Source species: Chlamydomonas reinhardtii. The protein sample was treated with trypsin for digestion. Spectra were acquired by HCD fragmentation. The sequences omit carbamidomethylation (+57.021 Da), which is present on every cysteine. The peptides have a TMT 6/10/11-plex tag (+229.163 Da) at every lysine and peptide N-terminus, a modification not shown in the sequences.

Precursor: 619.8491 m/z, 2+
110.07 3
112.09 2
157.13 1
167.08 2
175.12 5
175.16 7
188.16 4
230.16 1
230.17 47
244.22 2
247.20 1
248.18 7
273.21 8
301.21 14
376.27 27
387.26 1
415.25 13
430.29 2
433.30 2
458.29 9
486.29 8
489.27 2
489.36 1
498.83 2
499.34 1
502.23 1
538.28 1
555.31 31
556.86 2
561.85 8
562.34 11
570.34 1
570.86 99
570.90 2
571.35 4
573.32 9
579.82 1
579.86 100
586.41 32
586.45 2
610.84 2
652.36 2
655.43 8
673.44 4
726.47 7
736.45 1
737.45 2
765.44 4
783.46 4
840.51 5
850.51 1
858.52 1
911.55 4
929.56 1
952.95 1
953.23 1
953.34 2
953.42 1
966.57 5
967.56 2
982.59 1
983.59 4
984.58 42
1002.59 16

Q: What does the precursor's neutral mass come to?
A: (m/z − 1.00728) × 2 = 1237.684 Da.

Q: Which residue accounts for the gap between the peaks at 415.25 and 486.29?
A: The gap equals 71.04 and corresponds to alanine (A), which has a residue mass of 71.04.

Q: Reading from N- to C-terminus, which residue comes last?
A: Residue: lysine (K).

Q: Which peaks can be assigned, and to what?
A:
570.86	p-H3PO4++
230.17	whole tag
586.41	y3
555.31	b4-H3PO4
376.27	y1
301.21	b1
415.25	b2
458.29	a3
655.43	y4-H3PO4
273.21	a1
486.29	b3
726.47	y5-H3PO4
840.51	y6-H3PO4
765.44	b6-H3PO4
652.36	b5-H3PO4
610.84	p-H2O++
489.36	y2
387.26	a2

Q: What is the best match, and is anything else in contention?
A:
* ANAS(+79.97)PIK (prob. 99%)

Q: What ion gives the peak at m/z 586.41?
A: Peak at m/z 586.41, assigned y3: the last 3 residues (PIK), charge 1+.

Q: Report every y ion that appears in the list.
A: y1, y2 and y3.